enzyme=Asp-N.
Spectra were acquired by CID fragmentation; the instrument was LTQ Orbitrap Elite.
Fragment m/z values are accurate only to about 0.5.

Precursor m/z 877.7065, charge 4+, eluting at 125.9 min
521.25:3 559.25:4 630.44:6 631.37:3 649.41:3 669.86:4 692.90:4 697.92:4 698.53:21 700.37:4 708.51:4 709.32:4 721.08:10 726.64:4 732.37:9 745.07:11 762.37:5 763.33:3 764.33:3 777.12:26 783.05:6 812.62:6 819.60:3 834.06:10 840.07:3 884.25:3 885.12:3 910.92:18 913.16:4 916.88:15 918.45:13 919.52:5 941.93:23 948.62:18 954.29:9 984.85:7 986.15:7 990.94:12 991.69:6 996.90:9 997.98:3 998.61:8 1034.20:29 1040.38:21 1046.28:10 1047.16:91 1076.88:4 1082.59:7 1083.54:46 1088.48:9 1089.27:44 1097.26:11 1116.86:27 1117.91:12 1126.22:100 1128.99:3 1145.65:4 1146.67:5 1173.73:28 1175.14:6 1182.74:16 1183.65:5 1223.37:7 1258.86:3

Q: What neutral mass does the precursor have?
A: 3506.797 Da, i.e. (m/z − 1.00728) × 4.

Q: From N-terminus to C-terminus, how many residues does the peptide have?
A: Length: 31 residues.

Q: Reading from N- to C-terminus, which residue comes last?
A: M (methionine).

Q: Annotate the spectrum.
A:
  708.51 y6
  777.12 y13(2+)
  884.25 y15(2+) +TI
  941.93 y16(2+) +D
  1097.26 y19(2+) +TPI
  996.90 y27(3+)
  521.25 b4
  762.37 b6 +QL
  918.45 b8 +GV
  1145.65 b10 +KV
  1046.28 b9 or y18(2+)
  763.33 b6 13C
  919.52 b8 13C

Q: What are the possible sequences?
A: DEFEQLGVKVLGTPIDTIITTEDRELFARAM
Confidence: 99%
Lower-ranked matches: none